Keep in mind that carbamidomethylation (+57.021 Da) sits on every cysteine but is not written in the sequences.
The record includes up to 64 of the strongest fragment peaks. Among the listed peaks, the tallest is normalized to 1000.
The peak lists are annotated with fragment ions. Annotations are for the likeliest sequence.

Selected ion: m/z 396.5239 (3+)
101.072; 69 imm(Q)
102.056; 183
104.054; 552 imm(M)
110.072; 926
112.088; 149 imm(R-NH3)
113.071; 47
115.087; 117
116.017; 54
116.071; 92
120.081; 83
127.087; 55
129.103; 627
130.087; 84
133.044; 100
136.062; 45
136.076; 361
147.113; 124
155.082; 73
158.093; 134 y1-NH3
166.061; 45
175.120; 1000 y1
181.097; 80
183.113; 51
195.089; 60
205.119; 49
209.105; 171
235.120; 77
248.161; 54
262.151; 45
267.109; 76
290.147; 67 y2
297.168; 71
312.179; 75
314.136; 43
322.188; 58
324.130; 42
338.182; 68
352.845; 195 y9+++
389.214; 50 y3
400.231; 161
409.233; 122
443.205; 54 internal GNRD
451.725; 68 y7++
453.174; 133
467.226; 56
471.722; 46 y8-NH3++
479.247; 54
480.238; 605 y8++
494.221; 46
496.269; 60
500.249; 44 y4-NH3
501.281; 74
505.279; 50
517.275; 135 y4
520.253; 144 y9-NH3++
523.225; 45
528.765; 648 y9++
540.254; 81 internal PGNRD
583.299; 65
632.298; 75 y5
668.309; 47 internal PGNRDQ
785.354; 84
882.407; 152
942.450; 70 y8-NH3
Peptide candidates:
1. MPGNRDQVDR 0.99
Mods: none
Chemical formula: C46H78N18O17S
Cleavages seen: 8 of 9
Source protein: RNA polymerase II degradation factor 1 (NCU07282, Q7S985)
Location: 433-442
Taxon: Neurospora crassa
Precursor neutral mass: 1186.550 Da
Residues the ladder does not order: N4-R5

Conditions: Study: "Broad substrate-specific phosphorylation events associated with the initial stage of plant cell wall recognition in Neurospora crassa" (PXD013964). Organism: Neurospora crassa. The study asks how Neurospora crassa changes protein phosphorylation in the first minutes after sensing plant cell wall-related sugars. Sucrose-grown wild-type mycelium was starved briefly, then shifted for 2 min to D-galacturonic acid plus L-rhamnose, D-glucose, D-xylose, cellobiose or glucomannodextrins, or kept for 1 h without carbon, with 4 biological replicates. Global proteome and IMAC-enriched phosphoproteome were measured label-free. Sample conditions: strain: FGSC 2489; genotype: wild type; medium: Vogel's salts, pre-grown on 2% sucrose; treatment: D-xylose; dose: 2 mM; time: 2 minute. Proteins were subjected to digestion with trypsin. The peptides were measured on Q Exactive.